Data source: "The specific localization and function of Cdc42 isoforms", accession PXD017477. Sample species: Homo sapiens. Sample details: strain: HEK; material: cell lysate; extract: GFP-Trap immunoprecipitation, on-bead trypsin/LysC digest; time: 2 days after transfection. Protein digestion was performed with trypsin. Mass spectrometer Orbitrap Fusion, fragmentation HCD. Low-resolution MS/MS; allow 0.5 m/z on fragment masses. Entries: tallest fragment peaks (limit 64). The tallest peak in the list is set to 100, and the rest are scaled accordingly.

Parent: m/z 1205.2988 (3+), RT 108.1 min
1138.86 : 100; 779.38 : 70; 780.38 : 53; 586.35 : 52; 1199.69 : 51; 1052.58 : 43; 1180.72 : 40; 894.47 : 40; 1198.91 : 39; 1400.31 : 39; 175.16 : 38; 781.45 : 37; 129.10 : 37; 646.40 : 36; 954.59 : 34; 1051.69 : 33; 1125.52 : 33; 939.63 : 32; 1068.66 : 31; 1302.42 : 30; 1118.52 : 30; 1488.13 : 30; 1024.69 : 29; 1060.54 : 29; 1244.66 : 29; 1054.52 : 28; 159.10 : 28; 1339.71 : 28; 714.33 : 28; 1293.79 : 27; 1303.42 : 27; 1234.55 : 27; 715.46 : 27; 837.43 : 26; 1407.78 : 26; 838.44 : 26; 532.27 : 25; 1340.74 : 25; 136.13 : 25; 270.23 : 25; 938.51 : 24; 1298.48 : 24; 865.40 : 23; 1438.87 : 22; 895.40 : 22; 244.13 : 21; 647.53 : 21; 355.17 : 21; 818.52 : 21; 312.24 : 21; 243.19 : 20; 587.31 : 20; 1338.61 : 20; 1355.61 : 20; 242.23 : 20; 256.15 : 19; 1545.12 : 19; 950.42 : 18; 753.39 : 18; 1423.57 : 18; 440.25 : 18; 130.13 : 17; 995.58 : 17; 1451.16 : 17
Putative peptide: AEPDVKKLEDQLQGGQLEEVILQAEHELNLAR with an M+1 precursor (70%); else another sequence or form (30%)
Neutral mass: 3612.875 Da (M+1 peak)
Labelled peaks: 175.16 -> y1; 586.35 -> y5; 715.46 -> y6; 1052.58 -> y9; 1293.79 -> y11; 753.39 -> y13++; 1060.54 -> y19++; 1244.66 -> y22++; 1302.42 -> y23++; 1423.57 -> y25++; 1125.52 -> b10; 1054.52 -> b19++; 270.23 -> a3; 1180.72 -> y10 or y21++; 1198.91 -> precursor-H2O+++; 587.31 -> y5 13C